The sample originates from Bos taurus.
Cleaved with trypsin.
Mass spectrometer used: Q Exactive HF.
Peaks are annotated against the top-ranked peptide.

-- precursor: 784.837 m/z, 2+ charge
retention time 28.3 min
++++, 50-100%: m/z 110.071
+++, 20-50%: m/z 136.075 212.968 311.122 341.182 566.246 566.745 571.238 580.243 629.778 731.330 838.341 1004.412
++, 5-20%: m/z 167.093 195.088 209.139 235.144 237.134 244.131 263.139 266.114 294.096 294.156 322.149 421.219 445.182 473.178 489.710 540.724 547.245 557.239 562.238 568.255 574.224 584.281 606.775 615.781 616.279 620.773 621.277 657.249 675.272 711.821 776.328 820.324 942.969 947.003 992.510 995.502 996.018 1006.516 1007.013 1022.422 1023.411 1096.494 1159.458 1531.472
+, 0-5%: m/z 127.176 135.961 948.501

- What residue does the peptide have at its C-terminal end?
  Residue: glutamate (E).

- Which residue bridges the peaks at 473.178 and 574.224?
  The gap comes to 101.046. The residue that fits is threonine (T), residue mass 101.048.

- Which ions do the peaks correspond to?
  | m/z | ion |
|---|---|
| 311.122 | y2 |
| 547.245 | y4 |
| 731.330 | y6 |
| 1096.494 | y9 |
| 473.178 | b4 |
| 574.224 | b5 |
| 675.272 | b6 |
| 838.341 | b7 |
| 1022.422 | b9 |
| 580.243 | b10(2+) |
| 629.778 | b11(2+) |
| 820.324 | b7-H2O |
| 1004.412 | b9-H2O |
| 571.238 | b10-H2O(2+) |
| 620.773 | b11-H2O(2+) |
| 445.182 | a4 |
| 776.328 | precursor-NH3(2+) |
| 167.093 | internal-GH-CO |
| 195.088 | internal-GH |
| 209.139 | internal-HV-CO |
| 235.144 | internal-VY-CO |
| 237.134 | internal-HV |
| 263.139 | internal-VY |
| 322.149 | internal-PSH |
| 421.219 | internal-PSHV |
| 584.281 | internal-PSHVY |
| 110.071 | imm H |
| 136.075 | imm Y |
| 621.277 | b11-H2O(2+) isotope |

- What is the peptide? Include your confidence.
  #1 YDGHTTYPSHVYE - 0.99

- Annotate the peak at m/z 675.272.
  Peak at m/z 675.272, assigned b6: the first 6 residues (YDGHTT), charge 1+.

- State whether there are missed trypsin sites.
  No missed cleavages.